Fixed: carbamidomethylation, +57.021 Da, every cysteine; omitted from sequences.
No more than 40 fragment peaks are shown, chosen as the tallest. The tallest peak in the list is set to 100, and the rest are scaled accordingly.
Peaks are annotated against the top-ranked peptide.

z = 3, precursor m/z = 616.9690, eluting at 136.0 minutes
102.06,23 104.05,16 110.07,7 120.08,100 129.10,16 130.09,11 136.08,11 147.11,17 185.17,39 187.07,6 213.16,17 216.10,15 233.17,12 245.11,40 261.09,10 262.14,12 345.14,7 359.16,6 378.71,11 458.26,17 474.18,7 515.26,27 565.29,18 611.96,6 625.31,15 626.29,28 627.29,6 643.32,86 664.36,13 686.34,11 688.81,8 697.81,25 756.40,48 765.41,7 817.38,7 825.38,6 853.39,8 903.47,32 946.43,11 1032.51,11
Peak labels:
ion	m/z
E immonium	102.06
M immonium	104.05
F immonium	120.08
a2	185.17
b2	213.16
int(SQ)	216.10
y2	245.11
int(EM)	261.09
int(SQE)	345.14
y4	359.16
y7^2	378.71
int(SQEE)	474.18
y5	515.26
y6-H2O	625.31
y6-NH3	626.29
y6	643.32
b6	686.34
y7	756.40
b7	817.38
y8	903.47
b8	946.43
y9	1032.51
Peptide call: LVSQEEMEFIQRGGPE
ID confidence: confident
Molecular formula: C79H125N21O28S | Mass error: +6.9 ppm | Bond coverage: 9 of 15 | Source protein: Alpha-ketoglutarate dehydrogenase component 4 (KGD4, P82909) | Protein positions: 88-103 | Protein's organism: Homo sapiens | Precursor neutral mass: 1847.885 Da | Order taken from the database: L1-V2, S3-E6, P15-E16

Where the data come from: Taxonomy: Homo sapiens. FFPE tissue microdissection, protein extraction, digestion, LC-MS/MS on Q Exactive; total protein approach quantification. Sample details: material: colorectal tissue, microdissected cells (FFPE); clinical group: normal mucosa. Fragmentation by HCD.